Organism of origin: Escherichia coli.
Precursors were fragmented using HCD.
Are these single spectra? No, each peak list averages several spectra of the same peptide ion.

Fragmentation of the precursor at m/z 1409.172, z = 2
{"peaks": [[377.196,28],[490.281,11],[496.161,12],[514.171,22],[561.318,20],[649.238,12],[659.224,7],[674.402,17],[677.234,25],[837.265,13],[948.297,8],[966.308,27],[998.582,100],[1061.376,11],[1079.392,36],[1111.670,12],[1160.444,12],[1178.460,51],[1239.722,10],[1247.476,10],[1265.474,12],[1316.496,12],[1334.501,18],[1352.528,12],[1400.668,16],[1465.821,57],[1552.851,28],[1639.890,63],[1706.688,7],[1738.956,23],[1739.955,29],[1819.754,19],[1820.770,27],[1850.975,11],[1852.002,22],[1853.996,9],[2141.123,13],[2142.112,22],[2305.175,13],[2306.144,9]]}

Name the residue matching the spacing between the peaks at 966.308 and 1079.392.
Observed 113.084, residue mass 113.084, matched to leucine or isoleucine (L/I).

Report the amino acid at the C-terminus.
That is arginine (R).

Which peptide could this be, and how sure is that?
EC(cam)SHYC(cam)ELVSSPEQIPQVLAIAMR - 99%

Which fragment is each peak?
ion	m/z
y9	998.582
y15	1639.890
y13	1465.821
b9	1178.460
b8	1079.392
y16+i	1739.955
y3	377.196
y14	1552.851
b15+i	1820.770
b7	966.308
b5	677.234
y16	1738.956
y19+i	2142.112
b4	514.171
y5	561.318
b15	1819.754
y6	674.402
parent-NH3²⁺	1400.668
y19	2141.123
b6	837.265
b9-H2O	1160.444
b11	1352.528
y10	1111.670
a5	649.238
b4-H2O	496.161
y4	490.281
b8-H2O	1061.376
y11	1239.722
b10-H2O	1247.476
b7-H2O	948.297
b5-H2O	659.224
b14	1706.688

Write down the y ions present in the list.
y3, y4, y5, y6, y9, y10, y11, y13, y14, y15, y16 and y19.

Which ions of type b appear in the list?
b4, b5, b6, b7, b8, b9, b11, b14 and b15.

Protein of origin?
Pyruvate dehydrogenase [ubiquinone] (poxB, P07003), residues 123 to 146.

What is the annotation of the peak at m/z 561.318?
m/z: 561.318 | Ion: y5 | Description: the last 5 residues (AIAMR), charge 1+